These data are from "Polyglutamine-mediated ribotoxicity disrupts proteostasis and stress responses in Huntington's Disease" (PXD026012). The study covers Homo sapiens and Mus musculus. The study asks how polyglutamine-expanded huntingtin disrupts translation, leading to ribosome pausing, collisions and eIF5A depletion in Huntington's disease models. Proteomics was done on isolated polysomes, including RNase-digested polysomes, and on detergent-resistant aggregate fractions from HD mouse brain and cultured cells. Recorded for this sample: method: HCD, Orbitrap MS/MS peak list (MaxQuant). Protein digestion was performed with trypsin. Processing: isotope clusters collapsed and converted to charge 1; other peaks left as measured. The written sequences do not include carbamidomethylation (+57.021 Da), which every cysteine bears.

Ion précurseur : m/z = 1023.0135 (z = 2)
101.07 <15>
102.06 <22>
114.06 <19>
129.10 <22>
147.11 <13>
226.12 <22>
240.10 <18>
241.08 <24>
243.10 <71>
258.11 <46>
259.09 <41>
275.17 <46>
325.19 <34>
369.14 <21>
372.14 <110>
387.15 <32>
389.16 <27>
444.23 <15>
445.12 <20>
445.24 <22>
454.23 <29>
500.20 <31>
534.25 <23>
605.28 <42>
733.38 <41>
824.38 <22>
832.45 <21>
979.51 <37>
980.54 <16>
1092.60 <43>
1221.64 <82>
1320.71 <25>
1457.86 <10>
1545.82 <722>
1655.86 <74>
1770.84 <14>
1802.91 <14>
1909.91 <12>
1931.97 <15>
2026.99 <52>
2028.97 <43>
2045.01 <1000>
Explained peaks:
| m/z | ion |
|---|---|
| 147.11 | y(1) |
| 275.17 | y(3) |
| 534.25 | y(6) |
| 605.28 | y(7) |
| 733.38 | y(8) |
| 832.45 | y(9) |
| 979.51 | y(10) |
| 1092.60 | y(11) |
| 1221.64 | y(12) |
| 1320.71 | y(13) |
| 1545.82 | y(15) |
| 1802.91 | y(17) |
| 1931.97 | y(18) |
| 114.06 | b(1) |
| 243.10 | b(2) |
| 372.14 | b(3) |
| 500.20 | b(4) |
| 824.38 | b(7) |
| 1770.84 | b(16) |
| 129.10 | y(1)-H2O |
| 1655.86 | y(16)-H2O |
| 2045.01 | precursor |
| 226.12 | int QP |
| 240.10 | int EQ-H2O |
| 241.08 | int EE-H2O |
| 258.11 | int EQ |
| 259.09 | int EE |
| 325.19 | int PQV |
| 369.14 | int EEQ-H2O |
| 387.15 | int EEQ |
| 454.23 | int PQVE |
| 101.07 | imm Q |
| 102.06 | imm E |
Proposed sequence: [+42.0106]-AEEQPQVELFVKAGSDGAK
Confidence: 99%
Elemental formula: C89H141N23O32 | Precursor mass error: +0.6 ppm | Backbone bonds with an ion: 14 of 18 | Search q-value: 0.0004 | Neutral mass: 2044.012 Da | Order not shown by the fragments: P5-Q6, G14-D16, G17-A18